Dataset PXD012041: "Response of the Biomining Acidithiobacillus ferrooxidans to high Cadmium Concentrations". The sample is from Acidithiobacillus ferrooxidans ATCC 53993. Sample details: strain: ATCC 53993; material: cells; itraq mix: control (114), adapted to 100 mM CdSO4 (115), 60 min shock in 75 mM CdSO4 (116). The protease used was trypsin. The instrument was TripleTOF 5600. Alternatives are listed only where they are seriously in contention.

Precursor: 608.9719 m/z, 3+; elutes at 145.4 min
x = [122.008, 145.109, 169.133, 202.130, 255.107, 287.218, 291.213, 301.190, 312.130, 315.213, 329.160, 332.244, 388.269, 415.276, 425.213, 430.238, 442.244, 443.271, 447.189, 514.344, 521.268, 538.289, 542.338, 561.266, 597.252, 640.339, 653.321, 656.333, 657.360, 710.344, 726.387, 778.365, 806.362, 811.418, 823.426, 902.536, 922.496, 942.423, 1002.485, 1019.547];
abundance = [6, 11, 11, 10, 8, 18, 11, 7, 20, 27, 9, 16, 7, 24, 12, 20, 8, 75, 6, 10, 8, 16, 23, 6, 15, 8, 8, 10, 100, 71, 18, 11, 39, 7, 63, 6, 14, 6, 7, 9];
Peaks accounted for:
653.321	y5
710.344	y6 +G
823.426	y7 +I
922.496	y8 +V
1019.547	y9 +P
202.130	b1 +[+144.1021]-G
315.213	b2 +L
443.271	b3 +Q
542.338	b4 +V
657.360	b5 +D
806.362	b6 +C[+45.9877]
1002.485	b8 +PV
521.268	y4-NH3
640.339	b5-NH3
287.218	a2
415.276	a3
514.344	a4
778.365	a6
145.109	intact tag
Suggested sequence: [+144.1021]-GLQVDC[+45.9877]PVIGDRYSL, almost certain, 99%
PTMs: an iTRAQ 4-plex tag on the N-terminus and methylthio (MMTS) blocking on C6
Elemental formula: C76[13C]3H129N20[15N]O24S2
Calculated monoisotopic mass: 1823.9032 Da
Error: -5.1 ppm
Matched intensity: 70%
Source protein: MBL fold metallo-hydrolase (DN052_09730, A0A2W1K1W4)
Location: 448-462
Taxon: Acidithiobacillus ferrooxidans